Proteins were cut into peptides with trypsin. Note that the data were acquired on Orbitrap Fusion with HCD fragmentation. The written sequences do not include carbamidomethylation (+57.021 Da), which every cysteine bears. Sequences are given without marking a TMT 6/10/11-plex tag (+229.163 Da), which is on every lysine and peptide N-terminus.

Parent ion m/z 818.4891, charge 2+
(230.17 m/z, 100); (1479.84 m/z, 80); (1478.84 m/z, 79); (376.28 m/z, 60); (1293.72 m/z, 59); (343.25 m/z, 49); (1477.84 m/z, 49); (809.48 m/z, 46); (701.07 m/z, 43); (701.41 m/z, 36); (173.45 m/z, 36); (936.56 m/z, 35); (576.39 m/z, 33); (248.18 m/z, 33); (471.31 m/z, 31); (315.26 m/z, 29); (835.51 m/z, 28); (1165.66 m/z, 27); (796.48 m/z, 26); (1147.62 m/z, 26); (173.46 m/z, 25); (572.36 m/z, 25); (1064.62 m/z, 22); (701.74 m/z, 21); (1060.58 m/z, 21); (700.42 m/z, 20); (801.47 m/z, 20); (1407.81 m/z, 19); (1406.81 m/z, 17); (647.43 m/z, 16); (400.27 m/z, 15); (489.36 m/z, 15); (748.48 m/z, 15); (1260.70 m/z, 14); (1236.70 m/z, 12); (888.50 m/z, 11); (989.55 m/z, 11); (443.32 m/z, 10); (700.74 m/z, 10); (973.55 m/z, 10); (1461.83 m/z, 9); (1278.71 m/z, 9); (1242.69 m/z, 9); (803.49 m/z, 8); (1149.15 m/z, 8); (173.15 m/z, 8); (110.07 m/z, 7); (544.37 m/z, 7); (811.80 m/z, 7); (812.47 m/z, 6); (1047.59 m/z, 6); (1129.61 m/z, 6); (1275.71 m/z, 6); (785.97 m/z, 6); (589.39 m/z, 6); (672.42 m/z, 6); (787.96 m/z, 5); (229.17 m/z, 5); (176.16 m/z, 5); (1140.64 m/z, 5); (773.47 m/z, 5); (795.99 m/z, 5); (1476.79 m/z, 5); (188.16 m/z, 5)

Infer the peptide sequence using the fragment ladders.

Precursor (2+) at m/z 818.4891: neutral mass 1634.964 Da.

Beginning at water plus a proton (19.018), read the y ions from the C-terminus:
y1 376.28: +357.26 = K(+229.16)
y2 489.36: +113.08 = L/I
y3 576.39: +87.03 = S
y4 647.43: +71.04 = A
y5 748.48: +101.05 = T
y6 835.51: +87.03 = S
y7 936.56: +101.05 = T
y8 1064.62: +128.06 = Q
y9 1165.66: +101.04 = T
y10 1236.70: +71.04 = A
y11 1293.72: +57.02 = G
Intact peptide (MH+) less the final y ion: 342.25 = L/I with the terminal +229.16

Reading from the N-terminal end, the b series starts at a proton (1.007):
b1 343.25: +342.24 = L/I with the terminal +229.16
b2 400.27: +57.02 = G
b3 471.31: +71.04 = A
b4 572.36: +101.05 = T
b5 700.42: +128.06 = Q
b6 801.47: +101.05 = T
b7 888.50: +87.03 = S
b8 989.55: +101.05 = T
b9 1060.58: +71.03 = A
b10 1147.62: +87.04 = S
b11 1260.70: +113.08 = L/I
What is left from the last b ion to MH+ less water: 357.26 = K(+229.16)

The peptide comes out as IGATQTSTASLK, calculated mass 1634.961 Da. The masses do not tell L from I, so that choice is not read from the ladders.

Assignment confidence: confident, 99%
Annotation: 376.28 y1, 489.36 y2, 576.39 y3, 647.43 y4, 748.48 y5, 835.51 y6, 936.56 y7, 1064.62 y8, 1165.66 y9, 1236.70 y10, 1293.72 y11, 343.25 b1, 400.27 b2, 471.31 b3, 572.36 b4, 700.42 b5, 801.47 b6, 888.50 b7, 989.55 b8, 1060.58 b9, 1147.62 b10, 1260.70 b11, 1047.59 y8-NH3, 1275.71 y11-H2O, 1129.61 b10-H2O, 1242.69 b11-H2O, 315.26 a1, 443.32 a3, 544.37 a4, 672.42 a5, 773.47 a6, 809.48 prec-H2O++, 230.17 intact tag